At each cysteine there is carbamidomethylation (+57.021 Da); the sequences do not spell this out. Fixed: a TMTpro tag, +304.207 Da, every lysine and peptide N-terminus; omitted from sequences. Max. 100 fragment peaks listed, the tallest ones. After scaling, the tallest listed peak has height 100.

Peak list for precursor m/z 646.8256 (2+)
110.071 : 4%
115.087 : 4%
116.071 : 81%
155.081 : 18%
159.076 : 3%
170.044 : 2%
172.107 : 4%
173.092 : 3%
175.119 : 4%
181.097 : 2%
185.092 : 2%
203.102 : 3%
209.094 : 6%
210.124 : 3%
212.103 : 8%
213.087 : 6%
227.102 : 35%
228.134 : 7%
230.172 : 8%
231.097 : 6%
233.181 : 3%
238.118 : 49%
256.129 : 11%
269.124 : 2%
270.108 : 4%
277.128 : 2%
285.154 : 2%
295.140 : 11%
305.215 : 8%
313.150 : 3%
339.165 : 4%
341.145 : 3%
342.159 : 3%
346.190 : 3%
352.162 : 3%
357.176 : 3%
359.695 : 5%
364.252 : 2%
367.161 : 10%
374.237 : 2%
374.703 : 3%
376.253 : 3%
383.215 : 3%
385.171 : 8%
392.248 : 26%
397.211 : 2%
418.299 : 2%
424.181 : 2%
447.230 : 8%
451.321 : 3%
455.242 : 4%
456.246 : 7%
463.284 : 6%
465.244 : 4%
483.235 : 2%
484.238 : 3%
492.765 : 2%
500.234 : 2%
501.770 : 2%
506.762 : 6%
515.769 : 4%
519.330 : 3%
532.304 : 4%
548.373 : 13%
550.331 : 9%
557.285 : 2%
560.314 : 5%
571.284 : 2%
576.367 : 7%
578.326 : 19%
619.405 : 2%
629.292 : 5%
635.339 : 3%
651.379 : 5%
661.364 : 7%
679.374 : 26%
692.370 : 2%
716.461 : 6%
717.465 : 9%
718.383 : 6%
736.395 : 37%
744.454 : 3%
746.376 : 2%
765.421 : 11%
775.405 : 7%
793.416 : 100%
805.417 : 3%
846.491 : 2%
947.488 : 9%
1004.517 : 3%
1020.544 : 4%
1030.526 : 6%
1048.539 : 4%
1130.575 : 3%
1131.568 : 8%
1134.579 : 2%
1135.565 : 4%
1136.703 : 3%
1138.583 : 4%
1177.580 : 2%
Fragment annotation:
116.071,y1 +P
500.234,y5
392.248,b1 +S
578.326,b2 +W
679.374,b3 +T
736.395,b4 +G
793.416,b5 +G
947.488,b7 +PG
1048.539,b8 +T
1177.580,b9 +E
227.102,y2-H2O
385.171,y4-H2O
560.314,b2-H2O
661.364,b3-H2O
718.383,b4-H2O
775.405,b5-H2O
1030.526,b8-H2O
364.252,a1
550.331,a2
651.379,a3
765.421,a5
1020.544,a8
155.081,internal GP
159.076,internal TG
203.102,internal TE-CO
212.103,internal GGP
213.087,internal TE-H2O
231.097,internal TE
238.118,internal PGT-H2O
256.129,internal PGT
269.124,internal GGPG
313.150,internal TGGP
305.215,intact tag
Possible peptides:
1) SWTGGPGTEP, 0.99
PTMs: only the fixed ones
Mass error: -0.2 ppm
Backbone bonds with an ion: 8 of 9
Taxon: Homo sapiens
Observed mass: 1291.637 Da

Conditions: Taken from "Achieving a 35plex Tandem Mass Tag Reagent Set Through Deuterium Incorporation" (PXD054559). In terms of species, the sample is from Homo sapiens. Sample conditions: material: cells. Digestion was done with trypsin. These are HCD spectra.